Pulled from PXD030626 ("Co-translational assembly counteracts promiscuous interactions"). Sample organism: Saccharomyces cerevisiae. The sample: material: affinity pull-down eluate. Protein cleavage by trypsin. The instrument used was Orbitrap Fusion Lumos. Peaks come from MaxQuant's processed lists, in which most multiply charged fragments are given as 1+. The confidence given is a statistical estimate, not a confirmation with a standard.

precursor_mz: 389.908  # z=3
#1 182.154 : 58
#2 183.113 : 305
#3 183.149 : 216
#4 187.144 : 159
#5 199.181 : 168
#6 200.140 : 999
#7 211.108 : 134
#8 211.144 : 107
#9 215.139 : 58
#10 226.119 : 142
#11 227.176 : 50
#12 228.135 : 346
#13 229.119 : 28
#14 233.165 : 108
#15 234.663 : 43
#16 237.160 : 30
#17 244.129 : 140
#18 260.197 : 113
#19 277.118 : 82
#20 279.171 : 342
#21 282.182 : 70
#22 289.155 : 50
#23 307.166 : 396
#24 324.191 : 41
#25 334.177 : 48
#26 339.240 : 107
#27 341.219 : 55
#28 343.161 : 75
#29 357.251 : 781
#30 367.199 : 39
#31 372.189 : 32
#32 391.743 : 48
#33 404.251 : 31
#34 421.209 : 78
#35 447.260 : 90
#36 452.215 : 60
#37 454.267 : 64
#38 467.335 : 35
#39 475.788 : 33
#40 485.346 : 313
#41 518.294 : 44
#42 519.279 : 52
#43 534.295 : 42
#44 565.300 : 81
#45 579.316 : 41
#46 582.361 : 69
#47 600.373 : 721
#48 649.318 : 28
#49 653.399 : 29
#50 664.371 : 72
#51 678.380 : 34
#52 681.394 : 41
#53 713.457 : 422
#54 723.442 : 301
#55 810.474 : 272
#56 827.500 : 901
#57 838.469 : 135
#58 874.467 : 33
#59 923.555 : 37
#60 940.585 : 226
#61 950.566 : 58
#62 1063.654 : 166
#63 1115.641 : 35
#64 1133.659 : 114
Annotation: 260.20: y2; 357.25: y3; 485.35: y4; 600.37: y5; 713.46: y6; 827.50: y7; 940.59: y8; 228.14: b2; 341.22: b3; 339.24: y3-H2O; 467.34: y4-H2O; 234.66: y4-NH3^2; 582.36: y5-H2O; 810.47: y7-NH3; 923.56: y8-NH3; 211.11: b2-NH3; 324.19: b3-NH3; 200.14: a2; 183.15: int PI-CO; 199.18: int LI-CO; 211.14: int PI; 227.18: int LI; 229.12: int ID; 244.13: int DK; 343.16: int NID; 454.27: int IDKP
Ranking:
- NLINIDKPIK | firm
Formula: C53H94N14O15; Theoretical neutral mass: 1166.7023 Da; Share of listed intensity explained: 64%; Bond coverage: 7 of 9; Source protein: Phosphatidylinositol transfer protein PDR16 (PDR16, P53860); Position in protein: 17-26; Order taken from the database: N1-L2, I9-K10